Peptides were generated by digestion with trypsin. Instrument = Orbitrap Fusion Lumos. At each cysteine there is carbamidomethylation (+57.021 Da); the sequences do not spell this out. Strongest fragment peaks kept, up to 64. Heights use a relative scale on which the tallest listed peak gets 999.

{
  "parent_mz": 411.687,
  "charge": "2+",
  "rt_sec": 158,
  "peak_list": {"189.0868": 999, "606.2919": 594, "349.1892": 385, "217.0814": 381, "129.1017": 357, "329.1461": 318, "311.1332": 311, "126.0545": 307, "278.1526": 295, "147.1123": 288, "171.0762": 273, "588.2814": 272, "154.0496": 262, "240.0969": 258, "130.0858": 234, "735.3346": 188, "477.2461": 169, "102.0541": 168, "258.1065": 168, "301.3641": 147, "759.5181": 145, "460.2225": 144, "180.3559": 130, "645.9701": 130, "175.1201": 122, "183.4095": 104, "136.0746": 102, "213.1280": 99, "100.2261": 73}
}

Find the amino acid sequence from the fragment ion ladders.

Precursor m/z 411.687, charge 2+, neutral mass 821.359 Da.

y ions read from the C-terminal end; the starting point is water plus a proton (19.018):
y1 147.1123: +128.0945 = K
y2 278.1526: +131.0403 = M
y3 349.1892: +71.0366 = A
y4 477.2461: +128.0569 = Q
y5 606.2919: +129.0458 = E
y6 735.3346: +129.0427 = E
Going from the last y ion to the whole peptide (MH+): 87.03 = S

The peptide in the match is SEEQAMK, at 821.359 Da by calculation.

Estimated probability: 99%
Peaks accounted for:
147.1123  y1
278.1526  y2
349.1892  y3
477.2461  y4
606.2919  y5
735.3346  y6
217.0814  b2
129.1017  y1-H2O
130.0858  y1-NH3
460.2225  y4-NH3
588.2814  y5-H2O
189.0868  a2
240.0969  int(EQ-H2O)
258.1065  int(EQ)
311.1332  int(EQA-H2O)
329.1461  int(EQA)
102.0541  imm E